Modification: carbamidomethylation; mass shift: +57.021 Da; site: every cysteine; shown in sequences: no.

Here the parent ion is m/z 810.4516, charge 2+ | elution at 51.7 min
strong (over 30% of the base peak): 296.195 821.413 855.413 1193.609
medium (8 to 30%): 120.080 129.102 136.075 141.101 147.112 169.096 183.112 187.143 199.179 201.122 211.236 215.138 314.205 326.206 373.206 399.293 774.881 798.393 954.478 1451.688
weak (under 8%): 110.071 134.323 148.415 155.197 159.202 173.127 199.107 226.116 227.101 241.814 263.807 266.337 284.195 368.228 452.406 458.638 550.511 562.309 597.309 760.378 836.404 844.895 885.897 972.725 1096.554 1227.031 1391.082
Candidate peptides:
1. VTIIPAAVGPNVDPEK (0.99)
Mods: none | Calculated monoisotopic mass: 1618.8930 Da | Error: -2.7 ppm | Explained intensity: 61% | Bonds covered: 9 of 15 | Precursor neutral mass: 1618.889 Da
Fragment matches:
y1-H2O: 129.10
internal PA-CO: 141.10
y1: 147.11
internal PA: 169.10
a2: 173.13
b2-H2O: 183.11
internal TI-CO: 187.14
internal PE-CO: 199.11
b2: 201.12
internal TI: 215.14
internal PE: 227.10
b3-H2O: 296.20
b3: 314.21
y3: 373.21
y12(2+): 597.31
y7: 798.39
y8: 855.41
y9: 954.48
y11: 1096.55
y12: 1193.61

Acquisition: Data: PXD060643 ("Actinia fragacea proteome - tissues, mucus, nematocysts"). The biological material was derived from Actinia fragacea. Conditions of this sample: extract: SDT buffer protein extract, trypsin digest. For digestion, trypsin was used. Which instrument? Q Exactive HF.